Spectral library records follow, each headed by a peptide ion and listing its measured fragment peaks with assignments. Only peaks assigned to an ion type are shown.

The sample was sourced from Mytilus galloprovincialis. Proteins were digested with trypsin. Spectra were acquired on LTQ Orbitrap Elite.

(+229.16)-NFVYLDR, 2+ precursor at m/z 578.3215
112.086 7 R-NH3 immonium
120.080 8 F immonium
136.076 27 Y immonium
158.092 15 y1-NH3
175.119 100 y1
230.170 44 tag ion
273.119 16 y2-NH3
290.145 4 y2
316.218 11 a1
344.213 34 b1
386.203 5 y3-NH3
463.285 14 a2
491.281 67 b2
549.264 7 y4-NH3
562.355 12 a3
566.291 12 y4
590.350 77 b3
665.360 11 y5
725.416 8 a4
753.412 34 b4
812.425 14 y6
866.494 7 b5
981.513 17 b6
Est. probability: 0.99

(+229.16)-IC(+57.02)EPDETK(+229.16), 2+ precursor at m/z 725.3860
230.170 100 tag ion
315.260 25 a1
343.254 20 b1
376.275 18 y1
477.324 11 y2
503.285 18 b2
604.332 18 a3
606.368 23 y3
632.328 26 b3
721.392 6 y4
818.447 56 y5
844.409 23 b5
945.461 5 a6
947.486 8 y6
973.451 8 b6
1090.487 5 y7-NH3
1107.521 39 y7
Est. probability: 0.99

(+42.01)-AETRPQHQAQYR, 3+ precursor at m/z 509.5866
101.071 23 Q immonium
102.055 25 E immonium
110.071 100 H immonium
112.087 10 R-NH3 immonium
114.055 14 b1
136.075 13 Y immonium
158.092 8 y1-NH3
175.119 35 y1
243.098 5 b2
321.156 15 y2-NH3
338.182 8 y2
387.197 10 ETR internal
449.213 11 y3-NH3
466.242 10 y3
483.268 10 TRPQ internal
500.243 7 b4
537.278 54 y4
648.310 18 y5-NH3
665.338 43 y5
697.363 35 a6
725.359 53 b6
802.394 23 y6
834.418 14 a7
862.415 11 b7
1027.498 15 y8
Est. probability: 0.99

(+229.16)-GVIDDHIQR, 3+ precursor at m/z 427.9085
110.071 100 H immonium
112.087 5 R-NH3 immonium
157.109 4 y1-H2O
158.092 8 y1-NH3
175.119 54 y1
223.156 9 HI-CO internal
230.170 33 tag ion
242.151 4 IQ internal
251.150 5 HI internal
259.197 5 a1
285.168 3 y2-H2O
286.151 15 y2-NH3
287.191 24 b1
303.177 30 y2
358.265 35 a2
366.178 2 DHI internal
368.120 9 DDH internal
386.260 54 b2
416.261 62 y3
471.350 3 a3
481.203 3 IDDH internal
499.345 18 b3
536.295 4 y4-NH3
553.320 24 y4
614.371 35 b4
651.317 3 y5-NH3
668.347 14 y5
729.398 69 b5
765.364 3 y6-H2O
783.374 19 y6
848.443 4 b6-H2O
896.456 4 y7
Est. probability: 0.99